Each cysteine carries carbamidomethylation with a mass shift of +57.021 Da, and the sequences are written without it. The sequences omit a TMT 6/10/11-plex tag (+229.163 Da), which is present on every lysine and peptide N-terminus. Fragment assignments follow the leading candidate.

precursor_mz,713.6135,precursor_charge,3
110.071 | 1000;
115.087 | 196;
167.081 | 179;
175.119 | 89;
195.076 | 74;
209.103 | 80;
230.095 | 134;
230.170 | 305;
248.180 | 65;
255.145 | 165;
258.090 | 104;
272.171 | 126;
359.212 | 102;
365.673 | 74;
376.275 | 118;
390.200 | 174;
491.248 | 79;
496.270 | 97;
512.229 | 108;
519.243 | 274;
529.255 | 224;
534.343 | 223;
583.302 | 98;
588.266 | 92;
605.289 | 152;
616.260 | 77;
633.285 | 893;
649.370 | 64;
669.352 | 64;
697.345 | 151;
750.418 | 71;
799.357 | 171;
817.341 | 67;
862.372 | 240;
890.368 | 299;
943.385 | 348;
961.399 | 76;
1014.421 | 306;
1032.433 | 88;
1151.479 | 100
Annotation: 110.071 = imm. H, 633.285 = b3, 943.385 = y8-H3PO4, 1014.421 = y9-H3PO4, 230.170 = whole tag, 890.368 = b5, 519.243 = b2, 862.372 = a5, 529.255 = y4, 390.200 = b1, 255.145 = y2-NH3, 605.289 = a3, 230.095 = PC-CO internal, 272.171 = y2, 512.229 = y4-NH3, 258.090 = PC internal, 1151.479 = y10-H3PO4, 175.119 = y1, 209.103 = HA internal, 491.248 = a2, 616.260 = b3-NH3, 817.341 = y6
Match: CENPCHAGS(ph)CQPCPR - 0.99
Mods: phosphorylation on S9
Chemical formula: C77[13C]4H129N27[15N]O30PS4
Calculated mass: 2137.8154 Da
Mass error: +1.5 ppm
Cleavages seen: 8 of 14
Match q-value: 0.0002
From protein: NF-X1-type zinc finger protein NFXL1 (NFXL1, Q6ZNB6)
Precursor neutral mass: 2137.819 Da

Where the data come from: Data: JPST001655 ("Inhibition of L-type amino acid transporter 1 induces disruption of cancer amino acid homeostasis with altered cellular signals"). The sample was taken from Homo sapiens. Digestion was done with trypsin. Instrument | Q Exactive.